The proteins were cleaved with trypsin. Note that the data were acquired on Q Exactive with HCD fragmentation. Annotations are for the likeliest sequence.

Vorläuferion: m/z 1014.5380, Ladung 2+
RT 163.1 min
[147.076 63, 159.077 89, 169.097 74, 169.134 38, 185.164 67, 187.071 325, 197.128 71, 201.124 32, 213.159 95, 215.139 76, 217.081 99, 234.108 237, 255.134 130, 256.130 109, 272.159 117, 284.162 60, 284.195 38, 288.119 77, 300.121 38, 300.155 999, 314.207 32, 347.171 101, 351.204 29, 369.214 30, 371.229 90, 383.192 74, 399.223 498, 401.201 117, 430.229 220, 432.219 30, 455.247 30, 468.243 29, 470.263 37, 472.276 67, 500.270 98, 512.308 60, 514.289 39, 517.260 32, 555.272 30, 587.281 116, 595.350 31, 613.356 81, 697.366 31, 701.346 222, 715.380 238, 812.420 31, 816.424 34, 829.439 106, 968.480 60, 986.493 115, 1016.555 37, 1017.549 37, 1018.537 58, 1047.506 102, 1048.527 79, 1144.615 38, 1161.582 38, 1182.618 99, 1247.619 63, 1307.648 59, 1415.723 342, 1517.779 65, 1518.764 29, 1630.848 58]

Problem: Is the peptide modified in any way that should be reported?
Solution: Yes. On the peptide: dioxidation on W11.

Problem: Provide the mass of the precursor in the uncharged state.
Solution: 2027.061 Da, found by subtracting 1.00728 from the m/z and multiplying the difference by 2.

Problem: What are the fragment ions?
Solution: 147.076 y1 +Q | 234.108 y2 +S | 430.229 y4 +PV | 517.260 y5 +S | 701.346 y7 +PS | 829.439 y8 +K | 1047.506 y9 +W(+31.99) | 1247.619 y11 +SL | 1415.723 y13 +PA | 187.071 b2 +DA | 300.155 b3 +L | 399.223 b4 +V | 512.308 b5 +L | 613.356 b6 +T | 217.081 y2-NH3 | 812.420 y8-NH3 | 595.350 b6-H2O | 159.077 a2 | 272.159 a3 | 371.229 a4 | 169.097 internal PA | 169.134 internal PV-CO | 185.164 internal LV-CO | 197.128 internal PV | 201.124 internal SL | 213.159 internal LV | 215.139 internal LT | 256.130 internal PAS | 284.162 internal SPV | 284.195 internal ALV | 314.207 internal VLT | 347.171 internal W(+31.99)K | 369.214 internal PASL | 468.243 internal PSSPV | 555.272 internal PSSPVS | 587.281 internal PASLW(+31.99) | 715.380 internal PASLW(+31.99)K

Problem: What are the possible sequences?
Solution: DALVLTPASLW(+31.99)KPSSPVSQ - fairly confident, 90%

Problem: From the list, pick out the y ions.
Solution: y1, y2, y4, y5, y7, y8, y9, y11 and y13.